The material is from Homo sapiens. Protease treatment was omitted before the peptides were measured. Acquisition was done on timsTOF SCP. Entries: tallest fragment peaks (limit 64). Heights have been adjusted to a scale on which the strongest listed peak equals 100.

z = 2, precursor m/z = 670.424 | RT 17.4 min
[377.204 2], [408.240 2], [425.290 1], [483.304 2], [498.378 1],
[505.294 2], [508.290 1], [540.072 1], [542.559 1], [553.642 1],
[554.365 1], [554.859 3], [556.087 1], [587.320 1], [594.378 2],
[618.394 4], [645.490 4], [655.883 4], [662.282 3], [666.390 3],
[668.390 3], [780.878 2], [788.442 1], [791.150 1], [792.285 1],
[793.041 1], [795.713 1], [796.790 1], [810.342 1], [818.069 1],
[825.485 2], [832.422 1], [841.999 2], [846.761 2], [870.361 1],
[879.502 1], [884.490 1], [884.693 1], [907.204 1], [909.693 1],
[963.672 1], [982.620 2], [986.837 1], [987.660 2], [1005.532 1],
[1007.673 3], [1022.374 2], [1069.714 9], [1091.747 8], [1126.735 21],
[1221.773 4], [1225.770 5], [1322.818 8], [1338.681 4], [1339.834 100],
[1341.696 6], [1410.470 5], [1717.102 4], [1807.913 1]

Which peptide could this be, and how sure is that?
NVGPLIIKKKET 99%

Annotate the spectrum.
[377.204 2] [y3], [408.240 2] [n/a], [425.290 1] [n/a], [483.304 2] [n/a], [498.378 1] [IKKK internal],
[505.294 2] [y4], [508.290 1] [n/a], [540.072 1] [n/a], [542.559 1] [n/a], [553.642 1] [n/a],
[554.365 1] [n/a], [554.859 3] [y10-H2O^2+], [556.087 1] [n/a], [587.320 1] [n/a], [594.378 2] [b6],
[618.394 4] [n/a], [645.490 4] [n/a], [655.883 4] [n/a], [662.282 3] [n/a], [666.390 3] [n/a],
[668.390 3] [n/a], [780.878 2] [n/a], [788.442 1] [n/a], [791.150 1] [n/a], [792.285 1] [n/a],
[793.041 1] [n/a], [795.713 1] [n/a], [796.790 1] [n/a], [810.342 1] [n/a], [818.069 1] [n/a],
[825.485 2] [n/a], [832.422 1] [n/a], [841.999 2] [n/a], [846.761 2] [n/a], [870.361 1] [n/a],
[879.502 1] [n/a], [884.490 1] [n/a], [884.693 1] [n/a], [907.204 1] [n/a], [909.693 1] [n/a],
[963.672 1] [b9], [982.620 2] [n/a], [986.837 1] [n/a], [987.660 2] [n/a], [1005.532 1] [n/a],
[1007.673 3] [n/a], [1022.374 2] [n/a], [1069.714 9] [y9], [1091.747 8] [b10], [1126.735 21] [y10],
[1221.773 4] [n/a], [1225.770 5] [y11], [1322.818 8] [n/a], [1338.681 4] [n/a], [1339.834 100] [prec],
[1341.696 6] [n/a], [1410.470 5] [n/a], [1717.102 4] [n/a], [1807.913 1] [n/a]

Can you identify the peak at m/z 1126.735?
The peak at m/z 1126.735 is the ion y10, which here means the last 10 residues (GPLIIKKKET), charge 1+.

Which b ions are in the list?
b6, b9 and b10.